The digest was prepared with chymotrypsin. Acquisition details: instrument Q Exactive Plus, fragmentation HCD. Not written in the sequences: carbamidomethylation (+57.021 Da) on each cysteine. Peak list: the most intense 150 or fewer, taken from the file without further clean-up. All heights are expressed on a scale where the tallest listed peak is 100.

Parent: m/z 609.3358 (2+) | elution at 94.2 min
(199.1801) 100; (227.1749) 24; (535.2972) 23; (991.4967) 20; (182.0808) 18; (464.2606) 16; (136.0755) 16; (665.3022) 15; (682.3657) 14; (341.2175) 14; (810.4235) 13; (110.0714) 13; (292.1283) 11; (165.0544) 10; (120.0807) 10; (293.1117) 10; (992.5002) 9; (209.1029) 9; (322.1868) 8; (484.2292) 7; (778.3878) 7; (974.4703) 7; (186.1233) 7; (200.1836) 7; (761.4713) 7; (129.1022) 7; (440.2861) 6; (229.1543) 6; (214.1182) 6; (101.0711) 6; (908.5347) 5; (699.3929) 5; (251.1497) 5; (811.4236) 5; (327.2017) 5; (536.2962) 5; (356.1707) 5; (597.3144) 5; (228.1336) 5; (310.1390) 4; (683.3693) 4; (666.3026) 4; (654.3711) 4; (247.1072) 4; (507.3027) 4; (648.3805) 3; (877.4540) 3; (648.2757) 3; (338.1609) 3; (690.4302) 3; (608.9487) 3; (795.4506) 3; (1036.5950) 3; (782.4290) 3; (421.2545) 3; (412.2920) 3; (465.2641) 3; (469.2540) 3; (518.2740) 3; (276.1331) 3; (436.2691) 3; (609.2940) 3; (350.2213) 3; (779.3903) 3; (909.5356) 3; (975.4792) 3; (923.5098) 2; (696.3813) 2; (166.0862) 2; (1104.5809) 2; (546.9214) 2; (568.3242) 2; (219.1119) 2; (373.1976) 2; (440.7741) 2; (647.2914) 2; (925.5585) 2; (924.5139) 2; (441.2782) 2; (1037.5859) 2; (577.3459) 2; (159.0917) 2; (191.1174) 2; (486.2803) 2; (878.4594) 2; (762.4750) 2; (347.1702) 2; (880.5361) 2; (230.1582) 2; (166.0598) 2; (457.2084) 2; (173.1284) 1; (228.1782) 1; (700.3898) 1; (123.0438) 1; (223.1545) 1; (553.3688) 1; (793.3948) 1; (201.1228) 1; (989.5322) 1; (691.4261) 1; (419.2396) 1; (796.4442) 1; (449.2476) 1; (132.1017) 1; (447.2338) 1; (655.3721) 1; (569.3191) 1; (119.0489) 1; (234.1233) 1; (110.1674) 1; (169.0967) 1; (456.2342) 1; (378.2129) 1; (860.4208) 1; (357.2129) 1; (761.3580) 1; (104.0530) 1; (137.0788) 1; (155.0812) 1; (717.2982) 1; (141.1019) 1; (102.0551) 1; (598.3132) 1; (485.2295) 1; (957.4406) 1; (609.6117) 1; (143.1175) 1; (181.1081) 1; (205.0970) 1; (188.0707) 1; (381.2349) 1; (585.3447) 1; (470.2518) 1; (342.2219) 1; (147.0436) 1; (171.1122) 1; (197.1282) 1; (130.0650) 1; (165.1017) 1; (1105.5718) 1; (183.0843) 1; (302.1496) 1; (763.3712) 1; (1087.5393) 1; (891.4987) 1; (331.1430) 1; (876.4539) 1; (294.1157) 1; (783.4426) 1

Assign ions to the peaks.
182.0808 -> y1 +Y; 310.1390 -> y2 +Q; 457.2084 -> y3 +F; 665.3022 -> y5 +HA; 778.3878 -> y6 +I; 877.4540 -> y7 +V; 991.4967 -> y8 +N; 1104.5809 -> y9 +I; 227.1749 -> b2 +LI; 341.2175 -> b3 +N; 440.2861 -> b4 +V; 553.3688 -> b5 +I; 690.4302 -> b6 +H; 761.4713 -> b7 +A; 381.2349 -> b7^2; 908.5347 -> b8 +F; 1036.5950 -> b9 +Q; 292.1283 -> y2-H2O; 293.1117 -> y2-NH3; 648.2757 -> y5-NH3; 761.3580 -> y6-NH3; 860.4208 -> y7-NH3; 974.4703 -> y8-NH3; 891.4987 -> b8-NH3; 199.1801 -> a2; 412.2920 -> a4; 880.5361 -> a8; 181.1081 -> HA-CO internal; 186.1233 -> NV-CO internal; 191.1174 -> AF-CO internal; 209.1029 -> HA internal; 214.1182 -> NV internal; 219.1119 -> AF internal; 223.1545 -> IH-CO internal; 228.1336 -> IN internal; 251.1497 -> IH internal; 276.1331 -> FQ internal; 322.1868 -> IHA internal; 327.2017 -> INV internal; 347.1702 -> AFQ internal; 356.1707 -> HAF internal; 421.2545 -> VIHA internal; 464.2606 -> NVIH internal; 469.2540 -> IHAF internal; 484.2292 -> HAFQ internal; 101.0711 -> immonium Q; 110.0714 -> immonium H; 120.0807 -> immonium F; 136.0755 -> immonium Y; 137.0788 -> immonium Y isotope; 183.0843 -> y1 isotope; 200.1836 -> a2 isotope; 228.1782 -> b2 isotope; 294.1157 -> y2-NH3 isotope; 342.2219 -> b3 isotope; 465.2641 -> NVIH internal isotope; 485.2295 -> HAFQ internal isotope; 666.3026 -> y5 isotope; 762.4750 -> b7 isotope; 779.3903 -> y6 isotope; 878.4594 -> y7 isotope; 909.5356 -> b8 isotope; 975.4792 -> y8-NH3 isotope; 992.5002 -> y8 isotope

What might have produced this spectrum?
1. LINVIHAFQY, firm, 99%

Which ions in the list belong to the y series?
y1, y2, y3, y5, y6, y7, y8 and y9.

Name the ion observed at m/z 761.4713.
The signal at m/z 761.4713 corresponds to b7, namely the first 7 residues (LINVIHA), charge 1+.